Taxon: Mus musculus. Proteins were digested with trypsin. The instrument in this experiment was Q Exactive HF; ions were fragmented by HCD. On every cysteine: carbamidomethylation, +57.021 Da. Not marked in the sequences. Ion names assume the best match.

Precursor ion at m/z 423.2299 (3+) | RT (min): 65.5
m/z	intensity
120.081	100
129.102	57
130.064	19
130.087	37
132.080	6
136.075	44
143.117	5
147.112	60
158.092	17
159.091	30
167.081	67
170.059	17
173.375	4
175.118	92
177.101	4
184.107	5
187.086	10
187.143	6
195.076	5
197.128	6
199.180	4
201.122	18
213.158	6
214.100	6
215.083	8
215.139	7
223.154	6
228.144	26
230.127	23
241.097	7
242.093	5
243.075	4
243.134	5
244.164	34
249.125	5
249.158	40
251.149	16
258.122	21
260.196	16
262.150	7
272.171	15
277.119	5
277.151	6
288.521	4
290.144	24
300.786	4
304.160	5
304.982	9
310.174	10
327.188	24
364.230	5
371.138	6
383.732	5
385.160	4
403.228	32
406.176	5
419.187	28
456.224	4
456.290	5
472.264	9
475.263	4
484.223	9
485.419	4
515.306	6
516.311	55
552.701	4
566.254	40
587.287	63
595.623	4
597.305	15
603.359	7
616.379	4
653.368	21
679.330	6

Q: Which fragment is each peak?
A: y1+ = 175.118, y2+ = 304.160, y3+ = 403.228, y4+ = 516.311, y5+ = 653.368, y5++ = 327.188, y6++ = 383.732, y1-NH3+ = 158.092, b2-H2O+ = 242.093, b2-NH3+ = 243.075, b3-H2O+ = 371.138, b4-H2O+ = 484.223, b5-H2O+ = 597.305, internal LLH = 364.230

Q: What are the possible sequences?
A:
* QMELLHLVER 0.99

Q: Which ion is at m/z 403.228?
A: You are looking at y3+ at m/z 403.228, which corresponds to the last 3 residues (VER), charge 1+.

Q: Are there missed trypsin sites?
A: None.